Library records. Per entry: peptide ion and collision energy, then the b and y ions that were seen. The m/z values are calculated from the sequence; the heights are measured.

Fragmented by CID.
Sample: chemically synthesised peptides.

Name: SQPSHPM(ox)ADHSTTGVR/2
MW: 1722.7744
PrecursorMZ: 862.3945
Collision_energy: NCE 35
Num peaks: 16
533.304 1 y5
537.242 22 b5
594.277 9 y11^2+
620.336 3 y6
634.294 1 b6
662.807 8 y12^2+
754.849 100 y14^2+
757.395 22 y7
872.422 4 y8
967.394 13 b9
1104.453 2 b10
1187.547 59 y11
1292.532 2 b12
1324.606 1 y12
1450.602 2 b14
1508.691 8 y14

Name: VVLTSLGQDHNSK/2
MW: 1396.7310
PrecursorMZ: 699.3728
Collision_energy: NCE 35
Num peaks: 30
199.144 3 b2
234.145 2 y2
312.228 9 b3
348.188 11 y3
393.180 2 y7^2+
413.276 5 b4
449.723 6 y8^2+
485.247 19 y4
493.239 9 y9^2+
500.308 6 b5
525.783 5 b10^2+
543.762 24 y10^2+
600.274 100 y5
600.304 100 y11^2+
613.392 15 b6
626.320 3 b12^2+
649.839 12 y12^2+
670.413 7 b7
728.332 10 y6
785.354 89 y7
798.472 5 b8
898.438 31 y8
913.499 6 b9
985.470 45 y9
1050.558 13 b10
1086.517 32 y10
1164.601 8 b11
1199.601 17 y11
1251.633 6 b12
1298.670 1 y12

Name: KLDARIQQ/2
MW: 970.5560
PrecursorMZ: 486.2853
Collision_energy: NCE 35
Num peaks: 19
147.076 6 y1
242.186 10 b2
275.135 2 y2
292.679 1 b5^2+
308.182 1 y5^2+
349.221 1 b6^2+
357.213 20 b3
365.696 1 y6^2+
388.219 1 y3
413.251 12 b7^2+
422.238 13 y7^2+
428.250 3 b4
544.320 6 y4
584.352 8 b5
615.357 56 y5
697.436 9 b6
730.384 100 y6
825.494 18 b7
843.468 80 y7

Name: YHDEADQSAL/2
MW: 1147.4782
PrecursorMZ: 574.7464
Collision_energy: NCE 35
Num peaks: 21
203.139 9 y2
290.171 9 y3
301.130 2 b2
366.135 1 b6^2+
416.156 2 b3
418.230 12 y4
430.164 2 b7^2+
473.680 9 b8^2+
493.215 1 y9^2+
509.199 100 b9^2+
533.257 8 y5
545.199 3 b4
604.294 1 y6
616.236 11 b5
731.263 12 b6
733.336 1 y7
848.363 1 y8
859.322 25 b7
946.354 29 b8
985.422 1 y9
1017.391 22 b9

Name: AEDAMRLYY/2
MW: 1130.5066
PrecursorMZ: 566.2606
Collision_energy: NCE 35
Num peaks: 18
182.081 42 y1
201.087 7 b2
316.114 5 b3
345.145 14 y2
373.189 1 y5^2+
387.151 3 b4
394.192 1 b7^2+
458.229 3 y3
475.724 61 b8^2+
518.192 3 b5
530.742 1 y8^2+
614.330 8 y4
674.293 9 b6
745.370 8 y5
787.377 21 b7
816.407 4 y6
931.434 21 y7
950.440 100 b8

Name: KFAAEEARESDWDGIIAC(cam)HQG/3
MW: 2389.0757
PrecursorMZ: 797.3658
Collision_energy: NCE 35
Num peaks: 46
251.097 1 y4^2+
276.171 2 b2
341.157 11 y3
343.158 6 y6^2+
347.208 5 b3
374.187 5 b7^2+
418.245 4 b4
428.211 3 y8^2+
452.238 5 b8^2+
501.187 10 y4
547.287 6 b5
560.275 4 b10^2+
572.225 20 y5
578.764 4 y10^2+
617.789 37 b11^2+
636.277 13 y11^2+
676.330 25 b6
679.793 15 y12^2+
685.309 44 y6
710.828 57 b12^2+
744.315 16 y13^2+
747.367 14 b7
768.342 100 b13^2+
796.852 1 b14^2+
822.365 11 y14^2+
853.394 29 b15^2+
855.414 28 y8
857.884 18 y15^2+
903.468 5 b8
909.936 25 b16^2+
922.405 10 y16^2+
945.455 20 b17^2+
970.441 9 y9
986.926 13 y17^2+
1022.445 17 y18^2+
1025.470 12 b18^2+
1032.511 8 b9
1057.964 35 y19^2+
1094.000 27 b19^2+
1119.543 4 b10
1131.498 88 y20^2+
1156.520 14 y10
1234.570 11 b11
1271.547 5 y11
1358.579 5 y12
1420.649 15 b12

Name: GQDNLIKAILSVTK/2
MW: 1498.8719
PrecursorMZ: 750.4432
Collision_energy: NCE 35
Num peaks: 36
248.160 18 y2
301.114 2 b3
347.229 8 y3
366.237 1 y7^2+
385.214 1 b7^2+
415.157 4 b4
430.284 1 y8^2+
434.261 34 y4
477.274 2 b9^2+
486.826 1 y9^2+
528.241 19 b5
533.816 1 b10^2+
543.368 1 y10^2+
547.345 36 y5
577.332 3 b11^2+
600.390 58 y11^2+
626.867 2 b12^2+
641.325 13 b6
657.903 42 y12^2+
660.429 28 y6
677.390 9 b13^2+
721.932 15 y13^2+
731.466 71 y7
769.420 4 b7
840.457 14 b8
859.561 100 y8
953.541 26 b9
972.645 76 y9
1066.625 24 b10
1085.729 16 y10
1153.658 10 b11
1199.772 5 y11
1252.726 19 b12
1314.799 11 y12
1353.774 10 b13
1442.858 1 y13

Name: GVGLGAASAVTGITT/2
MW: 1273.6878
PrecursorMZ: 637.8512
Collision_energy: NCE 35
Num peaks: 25
214.119 1 b3
221.113 25 y2
327.203 4 b4
334.197 1 y3
384.224 2 b5
391.219 6 y4
455.261 7 b6
492.266 34 y5
526.298 9 b7
591.335 13 y6
613.330 9 b8
662.372 5 y7
684.367 9 b9
749.404 14 y8
783.436 43 b10
820.441 7 y9
884.484 20 b11
891.478 2 y10
941.505 5 b12
948.500 4 y11
1054.589 100 b13
1061.584 2 y12
1118.605 1 y13
1155.637 8 b14
1217.674 1 y14

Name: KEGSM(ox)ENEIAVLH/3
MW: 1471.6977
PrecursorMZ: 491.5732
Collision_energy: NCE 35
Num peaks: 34
156.077 6 y1
158.087 1 b3^2+
184.618 1 y3^2+
220.137 1 y4^2+
258.145 1 b2
269.161 6 y2
275.121 1 b5^2+
276.679 12 y5^2+
315.166 1 b3
339.642 3 b6^2+
341.200 2 y6^2+
368.229 18 y3
396.663 13 b7^2+
398.222 5 y7^2+
402.198 1 b4
439.266 100 y4
461.185 60 b8^2+
517.727 28 b9^2+
536.261 4 y9^2+
549.234 5 b5
552.350 40 y5
553.245 21 b10^2+
579.777 1 y10^2+
602.779 4 b11^2+
608.287 4 y11^2+
659.321 5 b12^2+
672.809 28 y12^2+
678.276 8 b6
681.393 11 y6
792.319 3 b7
795.436 3 y7
921.362 13 b8
924.479 1 y8
1034.446 1 b9

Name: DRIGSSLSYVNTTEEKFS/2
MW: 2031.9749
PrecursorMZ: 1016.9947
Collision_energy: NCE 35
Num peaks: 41
381.213 4 y3
385.219 1 b3
442.241 1 b4
490.246 1 b9^2+
510.256 4 y4
529.273 2 b5
596.801 1 b11^2+
609.288 1 y10^2+
616.305 2 b6
639.298 3 y5
647.325 1 b12^2+
697.849 1 b13^2+
709.346 1 y12^2+
729.389 9 b7
740.346 3 y6
762.370 1 b14^2+
796.378 1 y14^2+
816.421 9 b8
824.889 1 y15^2+
826.892 2 b15^2+
841.394 4 y7
890.939 4 b16^2+
955.437 55 y8
959.481 46 y17^2+
964.473 100 b17^2+
979.484 18 b9
1054.505 4 y9
1078.553 32 b10
1192.596 13 b11
1217.568 3 y10
1293.643 9 b12
1304.600 5 y11
1394.691 8 b13
1417.685 1 y12
1504.717 1 y13
1523.734 18 b14
1591.749 1 y14
1648.770 1 y15
1652.776 17 b15
1761.854 1 y16
1780.871 2 b16

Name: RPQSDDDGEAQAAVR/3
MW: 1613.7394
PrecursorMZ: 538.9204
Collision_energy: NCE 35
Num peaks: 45
173.116 2 y3^2+
175.119 9 y1
235.130 2 b4^2+
254.161 12 b2
272.664 12 y5^2+
274.187 14 y2
292.643 2 b5^2+
308.182 19 y6^2+
345.224 35 y3
350.156 3 b6^2+
372.704 5 y7^2+
382.220 6 b3
401.214 5 y8^2+
407.670 14 b7^2+
416.262 65 y4
436.181 16 b8^2+
458.728 14 y9^2+
469.252 5 b4
500.702 100 b9^2+
516.241 10 y10^2+
536.221 1 b10^2+
544.320 33 y5
573.755 4 y11^2+
584.279 6 b5
600.250 65 b11^2+
615.357 44 y6
617.271 9 y12^2+
635.768 59 b12^2+
671.287 33 b13^2+
681.300 19 y13^2+
699.306 25 b6
720.821 16 b14^2+
729.826 8 y14^2+
744.400 16 y7
801.421 5 y8
814.333 6 b7
871.354 10 b8
916.448 1 y9
1000.397 12 b9
1031.475 1 y10
1071.434 4 b10
1146.502 1 y11
1199.492 1 b11
1233.534 1 y12
1270.529 1 b12